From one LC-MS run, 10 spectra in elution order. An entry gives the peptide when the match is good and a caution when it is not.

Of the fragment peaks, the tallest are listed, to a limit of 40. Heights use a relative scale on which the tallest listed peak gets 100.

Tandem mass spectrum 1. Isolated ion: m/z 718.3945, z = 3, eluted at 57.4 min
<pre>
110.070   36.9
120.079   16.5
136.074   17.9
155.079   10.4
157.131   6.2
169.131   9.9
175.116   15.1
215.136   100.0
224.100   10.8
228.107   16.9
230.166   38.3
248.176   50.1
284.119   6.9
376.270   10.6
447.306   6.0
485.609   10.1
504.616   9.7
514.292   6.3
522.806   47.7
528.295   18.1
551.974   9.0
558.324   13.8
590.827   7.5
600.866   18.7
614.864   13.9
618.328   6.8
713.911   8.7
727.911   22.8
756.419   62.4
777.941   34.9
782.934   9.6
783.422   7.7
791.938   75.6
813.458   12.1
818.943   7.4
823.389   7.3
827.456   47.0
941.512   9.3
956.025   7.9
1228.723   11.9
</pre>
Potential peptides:
1. [+229.1629]-DRK[+229.1629]ADALPEGAALN[+0.9840]GPV	90%
Peaks accounted for:
ion	m/z
y2+	215.14
b5++	522.81
b6++	558.32
b7+	1228.72
b7++	614.86
b9++	727.91
b10++	756.42
b11++	791.94
b12++	827.46
b14++	941.51
b5-NH3++	514.29
b11-H2O++	782.93
b11-NH3++	783.42
b12-NH3++	818.94
GP internal	155.08
PEG internal	284.12
intact tag	230.17

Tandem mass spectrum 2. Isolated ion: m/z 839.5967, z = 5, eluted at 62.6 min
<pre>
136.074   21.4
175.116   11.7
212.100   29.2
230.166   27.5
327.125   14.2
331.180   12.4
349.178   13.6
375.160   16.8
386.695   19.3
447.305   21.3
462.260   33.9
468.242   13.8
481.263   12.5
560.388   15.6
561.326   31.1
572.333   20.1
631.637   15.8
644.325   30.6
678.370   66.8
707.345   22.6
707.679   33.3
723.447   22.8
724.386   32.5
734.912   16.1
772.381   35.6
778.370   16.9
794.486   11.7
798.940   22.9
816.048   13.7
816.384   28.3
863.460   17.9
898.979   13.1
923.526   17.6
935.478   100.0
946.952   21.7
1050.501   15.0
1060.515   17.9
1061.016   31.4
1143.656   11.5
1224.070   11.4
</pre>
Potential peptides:
1. [+229.1629]-HGGYQPS[-18.0106]DEHK[+229.1629]TDLNPDNLQGGDDLDPNYVLSSR	10%
2. [+229.1629]-HGGYQPSDEHK[+229.1629]T[-18.0106]DLNPDNLQGGDDLDPNYVLSSR	10%
3. [+229.1629]-HGGYQPSD[-18.0106]EHK[+229.1629]TDLNPDNLQGGDDLDPNYVLSSR	5%
4. [+229.1629]-HGGYQPSDEHK[+229.1629]TD[-18.0106]LNPDNLQGGDDLDPNYVLSSR	5%
Same sequence; the site is what is uncertain.
Peaks accounted for under the best match:
ion	m/z
y1+	175.12
y3+	349.18
y4+	462.26
y5+	561.33
y6+	724.39
y8+	935.48
y8++	468.24
y9+	1050.50
b3+	481.26
b4+	644.33
b5+	772.38
b5++	386.70
b13++	946.95
b13+++	631.64
b15++	1060.52
b15+++	707.35
b18+++	816.05
NP internal	212.10
NPD internal	327.13
PNY internal	375.16
imm. Y	136.07
intact tag	230.17
b15+++ iso1	707.68
b18+++ iso1	816.38
b15++ iso1	1061.02

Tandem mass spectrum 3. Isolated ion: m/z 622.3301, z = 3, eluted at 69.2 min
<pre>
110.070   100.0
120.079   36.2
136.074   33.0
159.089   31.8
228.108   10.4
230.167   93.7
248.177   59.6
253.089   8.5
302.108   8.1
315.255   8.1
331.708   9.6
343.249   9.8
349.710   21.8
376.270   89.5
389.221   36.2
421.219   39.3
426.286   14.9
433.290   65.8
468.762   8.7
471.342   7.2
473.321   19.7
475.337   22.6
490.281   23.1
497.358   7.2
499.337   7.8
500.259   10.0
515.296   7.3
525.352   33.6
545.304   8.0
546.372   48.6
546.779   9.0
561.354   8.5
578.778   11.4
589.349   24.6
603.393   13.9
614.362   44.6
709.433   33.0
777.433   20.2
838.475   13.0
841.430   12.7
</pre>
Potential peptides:
1. [+229.1629]-LM[+15.9949]VHN[+0.9840]WEYLGK[+229.1629]	98%
Peaks accounted for:
ion	m/z
y1+	376.27
y2+	433.29
y3+	546.37
y4+	709.43
y5+	838.48
b1+	343.25
b2+	490.28
b3+	589.35
b5+	841.43
b5++	421.22
b7++	578.78
b2-CH4SO+	426.29
b3-CH4SO+	525.35
b5-CH4SO+	777.43
a1+	315.26
a3+	561.35
HN[+0.9840] internal	253.09
N[+0.9840]W internal	302.11
imm. H	110.07
imm. Y	136.07
imm. W	159.09
intact tag	230.17

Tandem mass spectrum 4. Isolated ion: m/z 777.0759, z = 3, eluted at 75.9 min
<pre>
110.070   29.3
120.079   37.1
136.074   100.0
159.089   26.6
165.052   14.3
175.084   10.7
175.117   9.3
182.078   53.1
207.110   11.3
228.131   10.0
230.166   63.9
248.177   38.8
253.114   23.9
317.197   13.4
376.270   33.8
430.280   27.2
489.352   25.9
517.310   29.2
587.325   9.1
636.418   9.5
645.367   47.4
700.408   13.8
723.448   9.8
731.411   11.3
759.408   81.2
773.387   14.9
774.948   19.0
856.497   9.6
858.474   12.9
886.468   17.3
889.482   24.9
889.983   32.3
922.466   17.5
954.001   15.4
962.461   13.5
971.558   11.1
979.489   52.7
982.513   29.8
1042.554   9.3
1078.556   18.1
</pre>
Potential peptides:
1. [+229.1629]-SLSQNYGVLK[+229.1629]NDEGIAY	99%
Peaks accounted for:
ion	m/z
y1+	182.08
y2+	253.11
b1+	317.20
b2+	430.28
b3+	517.31
b4+	645.37
b5+	759.41
b6+	922.47
b7+	979.49
b8+	1078.56
b10++	774.95
b12++	889.48
b13++	954.00
b14++	982.51
b7-NH3+	962.46
a5+	731.41
K[+229.1629]ND internal	587.33
LK[+229.1629]ND internal	700.41
imm. Y	136.07
intact tag	230.17
b12++ iso1	889.98

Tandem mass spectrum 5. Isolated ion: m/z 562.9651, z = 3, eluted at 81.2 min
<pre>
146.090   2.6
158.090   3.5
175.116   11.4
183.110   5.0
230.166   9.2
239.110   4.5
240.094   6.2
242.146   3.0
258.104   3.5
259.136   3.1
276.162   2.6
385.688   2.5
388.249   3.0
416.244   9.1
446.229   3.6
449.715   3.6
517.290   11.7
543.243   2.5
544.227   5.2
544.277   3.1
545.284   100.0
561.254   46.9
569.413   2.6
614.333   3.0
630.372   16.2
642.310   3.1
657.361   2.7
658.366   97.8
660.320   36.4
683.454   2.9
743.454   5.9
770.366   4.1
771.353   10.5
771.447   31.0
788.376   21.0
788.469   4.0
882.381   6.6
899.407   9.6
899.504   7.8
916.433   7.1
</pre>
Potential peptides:
1. [+229.1629]-WELLQQVDTS[-18.0106]TR	40%
2. [+229.1629]-WELLQQVDT[-18.0106]STR	40%
3. [+229.1629]-WELLQQVD[-18.0106]TSTR	5%
Same sequence; the site is what is uncertain.
Peaks accounted for under the best match:
ion	m/z
y1+	175.12
y2+	276.16
y4+	446.23
y5+	561.25
y6+	660.32
y7+	788.38
y8+	916.43
b1+	416.24
b2+	545.28
b3+	658.37
b4+	771.45
b5+	899.50
y1-NH3+	158.09
y2-NH3+	259.14
y5-H2O+	543.24
y5-NH3+	544.23
y6-H2O+	642.31
y7-H2O+	770.37
y7-NH3+	771.35
y7-H2O++	385.69
y8-NH3+	899.41
y8-H2O++	449.72
a1+	388.25
a2+	517.29
a3+	630.37
a4+	743.45
LQ internal	242.15
intact tag	230.17

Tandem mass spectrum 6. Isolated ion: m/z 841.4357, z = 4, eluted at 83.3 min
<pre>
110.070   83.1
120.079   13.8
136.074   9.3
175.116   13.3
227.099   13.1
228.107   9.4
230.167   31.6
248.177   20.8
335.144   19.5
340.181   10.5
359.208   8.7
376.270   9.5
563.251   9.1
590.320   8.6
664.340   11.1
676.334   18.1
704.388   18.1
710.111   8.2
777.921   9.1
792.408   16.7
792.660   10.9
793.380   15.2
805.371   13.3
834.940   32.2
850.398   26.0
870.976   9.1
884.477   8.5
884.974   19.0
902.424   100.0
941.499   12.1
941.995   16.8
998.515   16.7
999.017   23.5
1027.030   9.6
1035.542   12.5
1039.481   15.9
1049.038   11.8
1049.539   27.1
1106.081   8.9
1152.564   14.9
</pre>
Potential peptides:
1. [+229.1629]-EASFEGISK[+229.1629]FNVNNTILHPEIVEC[+57.0215]R with an M+1 precursor	98%
Peaks accounted for:
ion	m/z
y1+	175.12
y2+	335.14
y4+	563.25
y5+	676.33
y6+	805.37
y7+	902.42
y8+	1039.48
y9+	1152.56
b1+	359.21
b4+	664.34
b5+	793.38
b6+	850.40
b9++	704.39
b10++	777.92
b11++	834.94
b12++	884.48
b13++	941.50
b14++	998.52
b15++	1049.04
PE internal	227.10
PEI internal	340.18
imm. H	110.07
imm. F	120.08
intact tag	230.17
b12++ iso1	884.97
b13++ iso1	942.00
b14++ iso1	999.02
b15++ iso1	1049.54

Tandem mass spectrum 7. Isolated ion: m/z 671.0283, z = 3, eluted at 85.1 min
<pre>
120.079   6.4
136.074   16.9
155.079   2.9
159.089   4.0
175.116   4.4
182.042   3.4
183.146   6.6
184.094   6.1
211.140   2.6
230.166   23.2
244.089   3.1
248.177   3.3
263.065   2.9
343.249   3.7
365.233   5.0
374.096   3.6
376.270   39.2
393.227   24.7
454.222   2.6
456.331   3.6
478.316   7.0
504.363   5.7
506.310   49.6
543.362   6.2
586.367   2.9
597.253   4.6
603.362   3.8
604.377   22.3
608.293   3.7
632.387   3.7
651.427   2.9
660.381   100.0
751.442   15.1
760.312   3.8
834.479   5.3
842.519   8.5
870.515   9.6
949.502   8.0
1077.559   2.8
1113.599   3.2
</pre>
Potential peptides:
1. [+229.1629]-YLPGPLQDM[+15.9949]FK[+100.0160]K[+229.1629]	90%
Peaks accounted for:
ion	m/z
y1+	376.27
y2+	604.38
y3+	751.44
b1+	393.23
b2+	506.31
b3+	603.36
b4+	660.38
b6+	870.52
b8+	1113.60
y2-H2O+	586.37
y4-CH4SO+	834.48
y5-CH4SO+	949.50
y6-CH4SO+	1077.56
a1+	365.23
a2+	478.32
a4+	632.39
a6+	842.52
PG internal	155.08
LP-CO internal	183.15
LP internal	211.14
QD internal	244.09
DM[+15.9949] internal	263.07
PLQD internal	454.22
PGPLQD internal	608.29
imm. F	120.08
imm. Y	136.07
intact tag	230.17

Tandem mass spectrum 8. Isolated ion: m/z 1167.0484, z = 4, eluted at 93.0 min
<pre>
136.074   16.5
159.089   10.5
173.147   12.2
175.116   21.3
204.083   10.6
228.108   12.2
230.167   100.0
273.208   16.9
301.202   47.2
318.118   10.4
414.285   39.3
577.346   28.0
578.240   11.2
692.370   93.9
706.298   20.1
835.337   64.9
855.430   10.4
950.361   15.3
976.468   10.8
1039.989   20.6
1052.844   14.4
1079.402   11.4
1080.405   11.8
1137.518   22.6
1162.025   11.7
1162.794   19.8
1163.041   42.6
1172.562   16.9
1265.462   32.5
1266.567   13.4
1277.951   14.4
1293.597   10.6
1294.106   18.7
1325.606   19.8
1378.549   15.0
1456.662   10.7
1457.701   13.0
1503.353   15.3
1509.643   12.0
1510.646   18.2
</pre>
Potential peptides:
1. [+229.1629]-ALYDYDGQEQ[-17.0265]DELSFK[+229.1629]AGDELTK[+229.1629]LGEEDEQGWC[+57.0215]R	20%
2. [+229.1629]-ALYDYDGQ[-17.0265]EQDELSFK[+229.1629]AGDELTK[+229.1629]LGEEDEQGWC[+57.0215]R	15%
Same sequence; the site is what is uncertain.
Peaks accounted for under the best match:
ion	m/z
y1+	175.12
y4+	578.24
y5+	706.30
y6+	835.34
y7+	950.36
y8+	1079.40
y10+	1265.46
y11+	1378.55
y15++	1039.99
b1+	301.20
b2+	414.29
b3+	577.35
b4+	692.37
b5+	855.43
b16++	1172.56
b19++	1294.11
y2-NH3+	318.12
b8-H2O+	1137.52
b9-H2O+	1266.57
b22-H2O++	1456.66
a1+	273.21
precursor-NH3++++	1162.79
imm. Y	136.07
imm. W	159.09
intact tag	230.17
y8+ iso1	1080.41
precursor-NH3++++ iso1	1163.04

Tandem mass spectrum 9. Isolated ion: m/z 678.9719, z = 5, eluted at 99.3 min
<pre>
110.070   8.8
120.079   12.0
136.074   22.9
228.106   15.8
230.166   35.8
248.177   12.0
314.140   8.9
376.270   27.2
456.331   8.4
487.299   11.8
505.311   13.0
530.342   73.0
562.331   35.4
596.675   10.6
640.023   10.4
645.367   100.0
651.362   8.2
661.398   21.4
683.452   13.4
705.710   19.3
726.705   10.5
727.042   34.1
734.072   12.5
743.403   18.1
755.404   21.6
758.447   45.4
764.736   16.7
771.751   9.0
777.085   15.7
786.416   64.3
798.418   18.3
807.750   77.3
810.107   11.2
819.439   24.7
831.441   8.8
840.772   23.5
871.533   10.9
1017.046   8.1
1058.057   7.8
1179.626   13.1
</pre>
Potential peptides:
1. [+229.1629]-LILNYSPRDK[+229.1629]EEDM[+15.9949]LEVLLDAT[-18.0106]K[+229.1629]	85%
Peaks accounted for:
ion	m/z
y1+	376.27
y3+	530.34
y4+	645.37
y5+	758.45
y6+	871.53
b2+	456.33
b4+	683.45
b9++	651.36
b11+++	596.68
b14+++	727.04
b15+++	764.74
b16+++	807.75
b17+++	840.77
K[+229.1629]E internal	487.30
imm. Y	136.07
intact tag	230.17

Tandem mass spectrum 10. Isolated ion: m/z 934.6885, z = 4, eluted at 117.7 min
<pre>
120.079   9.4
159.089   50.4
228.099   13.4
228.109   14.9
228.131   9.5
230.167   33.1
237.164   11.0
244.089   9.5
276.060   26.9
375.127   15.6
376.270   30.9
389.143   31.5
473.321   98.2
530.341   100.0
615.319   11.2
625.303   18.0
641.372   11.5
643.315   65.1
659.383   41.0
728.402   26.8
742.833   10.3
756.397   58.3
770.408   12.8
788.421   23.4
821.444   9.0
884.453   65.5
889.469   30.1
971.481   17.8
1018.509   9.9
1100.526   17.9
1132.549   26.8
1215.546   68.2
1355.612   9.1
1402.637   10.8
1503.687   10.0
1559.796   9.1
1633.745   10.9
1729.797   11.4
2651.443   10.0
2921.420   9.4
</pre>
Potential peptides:
1. [+229.1629]-ATDGS[-18.0106]LQSEDWTLNMEIC[+57.0215]DIINETEEGPK[+229.1629]	35%
2. [+229.1629]-AT[-18.0106]DGSLQSEDWTLNMEIC[+57.0215]DIINETEEGPK[+229.1629]	35%
3. [+229.1629]-ATD[-18.0106]GSLQSEDWTLNMEIC[+57.0215]DIINETEEGPK[+229.1629]	20%
Same sequence; the site is what is uncertain.
Peaks accounted for under the best match:
ion	m/z
y1+	376.27
y2+	473.32
y2++	237.16
y3+	530.34
y4+	659.38
y5+	788.42
y6+	889.47
y7+	1018.51
y8+	1132.55
b5+	643.32
b6+	756.40
b7+	884.45
b8+	971.48
b9+	1100.53
b10+	1215.55
b14+	1729.80
y4-H2O+	641.37
y5-H2O+	770.41
b5-H2O+	625.30
a5+	615.32
a6+	728.40
LN internal	228.13
NE internal	244.09
C[+57.0215]D internal	276.06
NME internal	375.13
IC[+57.0215]D internal	389.14
imm. W	159.09
intact tag	230.17

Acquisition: The sample was sourced from Mus musculus. Sample details: run type: fraction series; material: striatum; mixed conditions: vehicle + L-dopa and sitagliptin + L-dopa; fraction: fraction 07. Digestion: trypsin. The mass spectrometer used was Orbitrap Exploris 240, with HCD as the fragmentation method.